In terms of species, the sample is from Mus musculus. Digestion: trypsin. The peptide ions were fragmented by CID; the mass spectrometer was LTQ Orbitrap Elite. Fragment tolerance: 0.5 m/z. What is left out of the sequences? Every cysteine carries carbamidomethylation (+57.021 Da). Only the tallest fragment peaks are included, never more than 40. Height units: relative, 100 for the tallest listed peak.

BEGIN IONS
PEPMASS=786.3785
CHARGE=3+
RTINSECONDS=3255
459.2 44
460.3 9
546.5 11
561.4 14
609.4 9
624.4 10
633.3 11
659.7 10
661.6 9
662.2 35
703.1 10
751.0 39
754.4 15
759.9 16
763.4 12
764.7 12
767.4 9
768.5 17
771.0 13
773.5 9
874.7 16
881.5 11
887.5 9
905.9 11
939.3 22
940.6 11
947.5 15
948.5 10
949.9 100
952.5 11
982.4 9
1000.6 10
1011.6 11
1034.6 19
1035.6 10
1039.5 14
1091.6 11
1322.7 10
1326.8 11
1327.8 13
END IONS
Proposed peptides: no confident match
Precursor neutral mass: 2356.114 Da